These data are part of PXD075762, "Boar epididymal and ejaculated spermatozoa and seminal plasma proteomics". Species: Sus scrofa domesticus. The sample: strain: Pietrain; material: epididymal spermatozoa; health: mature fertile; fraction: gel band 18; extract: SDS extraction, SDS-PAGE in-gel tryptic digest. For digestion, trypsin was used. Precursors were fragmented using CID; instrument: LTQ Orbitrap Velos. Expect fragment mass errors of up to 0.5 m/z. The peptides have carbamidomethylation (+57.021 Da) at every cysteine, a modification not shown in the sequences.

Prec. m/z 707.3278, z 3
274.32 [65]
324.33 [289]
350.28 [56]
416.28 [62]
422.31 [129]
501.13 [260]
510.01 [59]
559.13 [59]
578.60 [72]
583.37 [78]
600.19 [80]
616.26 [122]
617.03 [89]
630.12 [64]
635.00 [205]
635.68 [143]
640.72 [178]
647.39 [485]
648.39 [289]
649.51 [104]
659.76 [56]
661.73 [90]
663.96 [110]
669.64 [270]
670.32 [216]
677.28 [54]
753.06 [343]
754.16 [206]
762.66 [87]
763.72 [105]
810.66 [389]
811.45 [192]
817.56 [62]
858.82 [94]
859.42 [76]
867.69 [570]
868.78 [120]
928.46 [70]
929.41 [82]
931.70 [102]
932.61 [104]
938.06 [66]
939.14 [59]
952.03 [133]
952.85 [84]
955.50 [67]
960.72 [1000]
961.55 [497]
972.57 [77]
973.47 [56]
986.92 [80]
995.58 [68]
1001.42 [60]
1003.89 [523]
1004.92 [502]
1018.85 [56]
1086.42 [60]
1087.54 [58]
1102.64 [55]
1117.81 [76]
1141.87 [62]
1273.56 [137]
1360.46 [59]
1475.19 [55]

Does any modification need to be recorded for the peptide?
Yes, it carries oxidation on M16.

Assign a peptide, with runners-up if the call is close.
* ISGENDNCLVQQDPKM[+15.9949]QK (prob. 99%)

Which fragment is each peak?
422.31 y_3; 647.39 y_5; 324.33 y_5²⁺; 762.66 y_6; 510.01 y_8²⁺; 753.06 y_12²⁺; 810.66 y_13²⁺; 867.69 y_14²⁺; 960.72 y_16²⁺; 640.72 y_16³⁺; 1003.89 y_17²⁺; 669.64 y_17³⁺; 501.13 b_5; 1102.64 b_10; 1001.42 y_8-NH3; 858.82 y_14-H2O²⁺ or y_14-NH3²⁺

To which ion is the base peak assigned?
m/z 960.72 corresponds to y_16²⁺, i.e. the last 16 residues (GENDNCLVQQDPKMQK), charge 2+.

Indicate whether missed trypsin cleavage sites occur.
1 (after K15).

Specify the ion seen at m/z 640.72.
At m/z 640.72: y_16³⁺, corresponding to the last 16 residues (GENDNCLVQQDPKMQK), charge 3+.

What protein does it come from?
Cystatin domain-containing protein (LOC100516119, A0A5G2QWS2), residues 142 to 159; the same sequence is also encoded elsewhere (other genes: 2).